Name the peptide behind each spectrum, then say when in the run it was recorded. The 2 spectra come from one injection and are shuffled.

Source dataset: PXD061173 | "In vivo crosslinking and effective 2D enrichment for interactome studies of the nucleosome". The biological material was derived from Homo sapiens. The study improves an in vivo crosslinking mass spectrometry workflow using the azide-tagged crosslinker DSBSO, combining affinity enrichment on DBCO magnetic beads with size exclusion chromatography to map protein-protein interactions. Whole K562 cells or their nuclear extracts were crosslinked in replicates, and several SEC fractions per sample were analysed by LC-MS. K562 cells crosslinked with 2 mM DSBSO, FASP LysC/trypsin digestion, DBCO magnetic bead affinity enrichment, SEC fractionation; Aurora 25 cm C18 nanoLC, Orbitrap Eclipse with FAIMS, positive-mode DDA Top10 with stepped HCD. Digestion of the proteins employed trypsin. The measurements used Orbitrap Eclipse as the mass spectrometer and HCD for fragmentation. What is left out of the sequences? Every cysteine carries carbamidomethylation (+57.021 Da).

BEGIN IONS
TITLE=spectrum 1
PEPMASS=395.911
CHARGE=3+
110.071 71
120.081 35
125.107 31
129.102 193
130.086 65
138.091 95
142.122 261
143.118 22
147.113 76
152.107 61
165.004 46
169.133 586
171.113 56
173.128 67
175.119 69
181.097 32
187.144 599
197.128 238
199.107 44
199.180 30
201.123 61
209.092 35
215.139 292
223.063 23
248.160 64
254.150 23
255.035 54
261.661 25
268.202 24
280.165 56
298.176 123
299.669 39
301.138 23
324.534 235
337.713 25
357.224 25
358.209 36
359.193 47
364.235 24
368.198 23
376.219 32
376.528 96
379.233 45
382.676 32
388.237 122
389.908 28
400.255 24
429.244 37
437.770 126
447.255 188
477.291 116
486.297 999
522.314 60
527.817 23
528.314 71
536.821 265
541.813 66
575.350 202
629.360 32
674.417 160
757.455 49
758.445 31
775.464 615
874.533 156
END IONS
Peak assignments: [(129.102, "y1-H2O"), (130.086, "y1-NH3"), (147.113, "y1"), (171.113, "internal TP-CO"), (173.128, "internal VT-CO"), (181.097, "internal TP-H2O"), (187.144, "a2"), (197.128, "b2-H2O"), (199.107, "internal TP"), (201.123, "internal VT"), (215.139, "b2"), (248.160, "y2"), (280.165, "internal TPV-H2O"), (298.176, "internal TPV"), (324.534, "y9³⁺"), (337.713, "y6²⁺"), (358.209, "y3-H2O"), (359.193, "y3-NH3"), (376.219, "y3"), (379.233, "y7-H2O²⁺"), (388.237, "y7²⁺"), (389.908, "p-H2O³⁺"), (400.255, "internal TVKA"), (429.244, "y4-H2O"), (437.770, "y8²⁺"), (447.255, "y4"), (477.291, "y9-H2O²⁺"), (486.297, "y9²⁺"), (527.817, "y10-H2O²⁺"), (536.821, "y10²⁺"), (575.350, "y5"), (674.417, "y6"), (757.455, "y7-H2O"), (758.445, "y7-NH3"), (775.464, "y7"), (874.533, "y8")]
Proposed sequence: ITPVTVKAQTK, high
Recorded at 25.8 min

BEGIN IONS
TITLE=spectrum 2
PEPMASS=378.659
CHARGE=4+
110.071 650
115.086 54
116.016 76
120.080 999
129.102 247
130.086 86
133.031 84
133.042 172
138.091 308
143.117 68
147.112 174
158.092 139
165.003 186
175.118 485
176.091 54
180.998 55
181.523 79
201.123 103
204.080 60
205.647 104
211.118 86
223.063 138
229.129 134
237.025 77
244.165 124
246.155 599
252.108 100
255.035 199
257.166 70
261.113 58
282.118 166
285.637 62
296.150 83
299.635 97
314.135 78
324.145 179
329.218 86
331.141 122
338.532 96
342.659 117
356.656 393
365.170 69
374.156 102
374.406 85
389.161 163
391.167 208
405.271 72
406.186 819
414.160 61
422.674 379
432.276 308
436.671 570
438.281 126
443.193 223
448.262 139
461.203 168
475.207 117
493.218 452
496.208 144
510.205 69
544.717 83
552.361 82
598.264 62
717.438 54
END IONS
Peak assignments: [(110.071, "imm H"), (120.080, "imm F"), (133.042, "imm C(cam)"), (158.092, "y1-NH3"), (175.118, "y1"), (229.129, "y2-NH3"), (246.155, "y2"), (252.108, "internal HN"), (296.150, "a2"), (299.635, "b4²⁺"), (324.145, "b2"), (356.656, "b5²⁺"), (374.156, "p-H2O⁴⁺"), (374.406, "p-NH3⁴⁺"), (389.161, "y3-NH3"), (406.186, "y3"), (436.671, "b6²⁺"), (443.193, "b3-H2O"), (461.203, "b3"), (475.207, "y4-H2O"), (493.218, "y4"), (510.205, "b7²⁺"), (544.717, "b8-H2O²⁺"), (598.264, "b4")]
Proposed sequence: HWHHNCFSCAR, high
Recorded at 17.9 min